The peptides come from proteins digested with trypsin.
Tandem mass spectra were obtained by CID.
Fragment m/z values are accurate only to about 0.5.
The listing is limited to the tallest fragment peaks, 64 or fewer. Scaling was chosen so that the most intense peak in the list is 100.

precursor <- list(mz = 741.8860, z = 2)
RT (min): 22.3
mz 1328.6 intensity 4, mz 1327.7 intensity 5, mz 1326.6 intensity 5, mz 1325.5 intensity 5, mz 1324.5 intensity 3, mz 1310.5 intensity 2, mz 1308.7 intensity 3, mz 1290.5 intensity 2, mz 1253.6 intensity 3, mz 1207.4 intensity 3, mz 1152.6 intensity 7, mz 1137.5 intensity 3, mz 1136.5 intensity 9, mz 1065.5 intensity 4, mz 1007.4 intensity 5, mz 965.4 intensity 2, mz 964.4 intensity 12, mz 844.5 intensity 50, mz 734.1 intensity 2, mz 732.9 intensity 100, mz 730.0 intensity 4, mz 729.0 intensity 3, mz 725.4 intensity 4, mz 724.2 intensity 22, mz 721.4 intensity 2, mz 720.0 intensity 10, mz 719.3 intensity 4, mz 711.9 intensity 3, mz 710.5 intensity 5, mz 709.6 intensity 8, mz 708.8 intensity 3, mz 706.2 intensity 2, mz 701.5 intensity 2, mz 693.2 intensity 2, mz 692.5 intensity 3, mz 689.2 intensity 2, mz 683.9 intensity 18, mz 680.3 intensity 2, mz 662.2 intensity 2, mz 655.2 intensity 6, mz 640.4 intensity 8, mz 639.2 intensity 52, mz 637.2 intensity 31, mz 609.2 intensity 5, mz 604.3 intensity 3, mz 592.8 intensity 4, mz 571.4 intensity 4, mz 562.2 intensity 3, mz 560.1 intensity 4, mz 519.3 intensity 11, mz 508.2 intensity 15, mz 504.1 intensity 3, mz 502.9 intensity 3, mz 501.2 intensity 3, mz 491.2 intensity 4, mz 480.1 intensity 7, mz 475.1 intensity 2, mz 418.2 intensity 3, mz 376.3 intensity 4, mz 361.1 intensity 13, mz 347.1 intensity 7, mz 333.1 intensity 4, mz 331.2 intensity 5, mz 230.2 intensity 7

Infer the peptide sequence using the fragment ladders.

The precursor, m/z 741.8860 with charge state 2+, has neutral mass 1481.757 Da.

y ladder (C-terminus first), start = water + proton (19.018):
y ion 347.1: +328.1 = a gap (residues unknown)
y ion 639.2: +292.1 = a gap that could be E + Y
y ion 964.4: +325.2 = a gap (residues unknown)
y ion 1065.5: +101.1 = T
y ion 1152.6: +87.1 = S
Beyond the last y ion, up to the whole peptide (MH+): 330.2 = T with the terminal +229.16

b series, N-terminal residue first, counted from a proton (1.007):
b1 331.2: +330.2 = T with the terminal +229.16
b2 418.2: +87.0 = S
b3 519.3: +101.1 = T
b ion 844.5: +325.2 = a gap (residues unknown)
b ion 1007.4: +162.9 = Y
b ion 1136.5: +129.1 = E
b ion 1207.4: +70.9 = A
b ion 1308.7: +101.3 = T
Gap from the last b ion to MH+ - H2O: 156.1 = R

Putting the steps together: (+229.16)-TST[gap 325.2]YEATR. This is not a full sequence.

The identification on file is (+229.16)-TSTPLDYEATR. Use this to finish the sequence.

The gap of 325.2 is PLD, calculated 325.164.
Peptide mass: 1481.756 Da (calculated).

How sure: secure, 99%
Assigned peaks:
331.2 → b1
347.1 → y3
418.2 → b2
491.2 → a3
501.2 → b3-H2O
519.3 → b3
639.2 → y5
732.9 → p-H2O++
844.5 → b6
964.4 → y8
965.4 → y8 M+1
1007.4 → b7
1065.5 → y9
1136.5 → b8
1137.5 → b8 M+1
1152.6 → y10
1207.4 → b9
1290.5 → b10-H2O
1308.7 → b10